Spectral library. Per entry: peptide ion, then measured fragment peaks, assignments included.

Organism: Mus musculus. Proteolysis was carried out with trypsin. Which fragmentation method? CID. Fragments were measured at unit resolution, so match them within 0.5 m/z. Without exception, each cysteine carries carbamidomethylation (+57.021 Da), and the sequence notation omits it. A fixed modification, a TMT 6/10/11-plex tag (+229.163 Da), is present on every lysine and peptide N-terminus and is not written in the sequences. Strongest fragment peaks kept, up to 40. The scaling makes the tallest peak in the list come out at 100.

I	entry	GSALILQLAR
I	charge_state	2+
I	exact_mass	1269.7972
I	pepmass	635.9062
        mz  Rel. Int.        Ion
    345.25         11
    376.38         18
    392.78         24
    490.16         20
    513.28         17
    524.88         11
    558.31         35         b4
    565.15         10
    573.70         16
    600.47         44         y5
    609.40         23
    610.80         12
    611.56         73
    614.46         30
    615.48         21
    618.12         50
    620.04         11
    620.87         15
    624.03         13
    626.69         43 prec-H2O^2
    627.35         31
    629.78         18
    644.99         13
    671.35         77         b5
    684.52         15
    708.59         14
    784.39         28         b6
    826.35         11         y7
    860.39        100
    897.34         11         y8
    912.35         35         b7
    926.28         11
   1025.49         19         b8
   1041.42         11
   1096.72         31         b9
   1112.48         26
   1113.52         41
   1114.48         14
   1115.41         27
   1116.46         30
END
How sure: secure, 99%

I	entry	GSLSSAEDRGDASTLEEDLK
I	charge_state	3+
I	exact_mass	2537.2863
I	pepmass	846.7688
        mz  Rel. Int.        Ion
    376.34          5         y1
    489.25         29         y2
    490.19          9     y2 M+1
    604.22          9         y3
    652.61         17      b11^2
    653.43         34
    658.81          8
    733.37          8         y4
    782.16         31 y12^2 or b14^2
    783.25          5
    794.90         33
    798.26         12
    805.79          6
    812.26         10
    815.39         38
    829.21          5
    831.62          8
    832.49          6
    838.48         10
    839.77         19      y13^2
    841.09         22
    861.23          9         b7
    862.15          6
    863.18          7
    903.83         14 y14^2 or b16^2
    938.98          5
    968.10          6      b17^2
    968.75          9
    976.57         11         b8
    977.34          7
   1026.17        100      y17^2
   1155.65          9
   1183.63          8
   1191.21         17
   1192.00         14
   1192.71         17
   1193.64         11
   1234.59          6         y9
   1235.57         10
   1236.40          6
END
How sure: secure, 99%

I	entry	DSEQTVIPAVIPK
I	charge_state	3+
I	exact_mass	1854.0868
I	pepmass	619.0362
        mz  Rel. Int.        Ion
    376.34          8         y1
    381.22          6
    427.38         42       y6^2
    436.07          7
    445.22         10       b6^2
    471.29         10
    472.26         20
    473.25         58         y2
    474.19         10     y2 M+1
    483.91          7       y7^2
    489.27          5
    501.85         35       b7^2
    561.94          5
    575.20          6
    577.23          5
    580.87          4
    583.18         11
    584.06         12       y9^2
    586.16         27 b9^2 or y3
    587.39          4
    591.26         27
    592.72         21
    597.73         15
    598.96          9
    601.17         17
    603.80          5
    604.90          7
    607.37         12
    610.11         18
    612.93          6
    627.10          4
    635.37         35      b10^2
    664.65          4
    673.13         16
    690.55          6
    691.91        100      b11^2
    711.91          6
    853.58         23         y6
    889.42          7         b6
   1002.37         22         b7
END
How sure: secure, 99%